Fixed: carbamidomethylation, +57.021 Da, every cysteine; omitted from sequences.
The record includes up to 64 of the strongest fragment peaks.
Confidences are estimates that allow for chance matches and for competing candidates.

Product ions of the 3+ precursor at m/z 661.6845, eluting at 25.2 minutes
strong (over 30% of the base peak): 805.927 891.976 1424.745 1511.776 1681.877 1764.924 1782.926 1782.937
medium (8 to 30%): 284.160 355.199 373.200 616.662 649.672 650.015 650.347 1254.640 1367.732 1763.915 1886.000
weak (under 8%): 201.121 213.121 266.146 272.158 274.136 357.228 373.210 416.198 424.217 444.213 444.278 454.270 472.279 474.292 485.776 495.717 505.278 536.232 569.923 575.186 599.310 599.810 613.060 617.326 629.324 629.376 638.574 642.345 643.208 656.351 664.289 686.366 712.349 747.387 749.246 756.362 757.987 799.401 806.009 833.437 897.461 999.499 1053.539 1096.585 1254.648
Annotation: y12²⁺ 599.310; y13 +G 1254.648; y14 +L 1367.732; y15 +G 1424.745; y16 +S 1511.776; y17²⁺ +V 805.927; y18 +A 1681.877; y19 +T 1782.937; y19²⁺ 891.976; b2 +VT 201.121; b4 +TA 373.210; b5 +V 472.279; y16-H2O²⁺ 747.387; y19-H2O 1764.924; b3-H2O 284.160; b4-H2O 355.199; b5-H2O 454.270; y12²⁺+i 599.810
Candidate: VTTAVSGLGGSVRPTPSPDGK
Reliability: 90%
Mods: none
Precursor mass error: -5.8 ppm
Share of listed intensity explained: 53%
Backbone bonds with an ion: 8 of 20
Protein match: TolB protein (CCNA_00115, A0A0H3C2S9)
Taxon: Caulobacter vibrioides
Order not fixed by the main ion series: V1-T2, G10-K21

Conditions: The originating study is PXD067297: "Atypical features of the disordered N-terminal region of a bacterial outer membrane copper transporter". The biological source of the sample is Caulobacter vibrioides NA1000. Caulobacter vibrioides strains with mutated or truncated PcoB (outer membrane copper transporter) and PcoA were compared by proteomics of periplasmic/outer membrane fractions. The study asks how the PcoB N-terminal domain affects PcoA and PcoB abundance and stability. Sample conditions: strain: NA1000; medium: PYE. The proteins underwent trypsin digestion. The measurements were made on timsTOF Pro.